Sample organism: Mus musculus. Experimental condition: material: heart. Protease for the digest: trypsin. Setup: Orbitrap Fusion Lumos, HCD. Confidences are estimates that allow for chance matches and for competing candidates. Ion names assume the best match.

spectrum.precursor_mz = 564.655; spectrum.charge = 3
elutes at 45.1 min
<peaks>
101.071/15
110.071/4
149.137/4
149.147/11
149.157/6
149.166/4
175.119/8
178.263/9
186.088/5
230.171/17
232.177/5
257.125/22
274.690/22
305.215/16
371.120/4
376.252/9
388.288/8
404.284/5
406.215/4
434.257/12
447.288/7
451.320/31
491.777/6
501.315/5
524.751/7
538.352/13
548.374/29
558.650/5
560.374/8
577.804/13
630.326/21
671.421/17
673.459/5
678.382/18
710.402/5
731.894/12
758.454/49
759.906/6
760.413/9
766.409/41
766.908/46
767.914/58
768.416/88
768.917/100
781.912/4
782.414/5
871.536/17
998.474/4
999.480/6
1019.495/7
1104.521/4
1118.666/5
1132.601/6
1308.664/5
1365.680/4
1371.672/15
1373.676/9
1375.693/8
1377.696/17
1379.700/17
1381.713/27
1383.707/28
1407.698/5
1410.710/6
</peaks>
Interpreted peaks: y1 = 451.32, y2 = 538.35, y4 = 710.40, y7 = 1019.50, b1 = 376.25, b2 = 447.29, b3 = 560.37, b4 = 673.46, parent-H2O³⁺ = 558.65, cleaved tag = 305.22
Match: [TMTpro]-AAIISAEGDSK[TMTpro] plus a sodium ion in place of a proton (+21.982 Da), site not determined (0.40)
Measured neutral mass: 1690.943 Da